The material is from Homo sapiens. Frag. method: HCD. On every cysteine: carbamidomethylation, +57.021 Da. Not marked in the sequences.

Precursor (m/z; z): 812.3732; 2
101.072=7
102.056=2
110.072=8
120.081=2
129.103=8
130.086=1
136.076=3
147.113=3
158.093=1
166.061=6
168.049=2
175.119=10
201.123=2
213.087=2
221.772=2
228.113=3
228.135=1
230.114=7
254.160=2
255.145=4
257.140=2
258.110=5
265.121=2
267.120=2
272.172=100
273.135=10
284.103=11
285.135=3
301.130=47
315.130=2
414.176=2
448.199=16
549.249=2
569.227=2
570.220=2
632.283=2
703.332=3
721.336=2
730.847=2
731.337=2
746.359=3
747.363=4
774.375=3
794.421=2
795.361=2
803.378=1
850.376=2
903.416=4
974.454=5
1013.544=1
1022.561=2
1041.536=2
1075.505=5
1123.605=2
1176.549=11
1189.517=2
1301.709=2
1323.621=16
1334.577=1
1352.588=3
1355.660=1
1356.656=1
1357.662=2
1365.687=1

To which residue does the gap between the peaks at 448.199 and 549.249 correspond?
The gap amounts to 101.050; the matching residue is threonine (T) at residue mass 101.048.

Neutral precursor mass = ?
1622.732 Da, the result of (m/z minus 1.00728) times 2.

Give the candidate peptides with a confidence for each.
YHFTTAEASTQDPR
Confidence: firm, 99%
Alternative assignments: none close

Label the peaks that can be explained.
175.119 [y1], 272.172 [y2], 703.332 [y6], 774.375 [y7], 903.416 [y8], 974.454 [y9], 1075.505 [y10], 1176.549 [y11], 1323.621 [y12], 730.847 [y13^2], 301.130 [b2], 448.199 [b3], 549.249 [b4], 721.336 [b6], 850.376 [b7], 1352.588 [b12], 158.093 [y1-NH3], 254.160 [y2-H2O], 255.145 [y2-NH3], 632.283 [b5-H2O], 1334.577 [b12-H2O], 273.135 [a2], 803.378 [precursor-H2O^2], 213.087 [int(DP)], 230.114 [int(TQ)], 257.140 [int(HF-CO)], 285.135 [int(HF)], 101.072 [Imm-Q], 102.056 [Imm-E], 110.072 [Imm-H], 120.081 [Imm-F], 136.076 [Imm-Y]

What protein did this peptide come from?
Branched-chain alpha-ketoacid dehydrogenase kinase (BCKDK, O14874), residues 331 to 344.

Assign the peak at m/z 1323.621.
The ion y12 gives the peak at m/z 1323.621; it corresponds to the last 12 residues (FTTAEASTQDPR), charge 1+.

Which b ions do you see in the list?
b2, b3, b4, b6, b7 and b12.

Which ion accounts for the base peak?
The peak at m/z 272.172 comes from y2, that is, the last 2 residues (PR), charge 1+.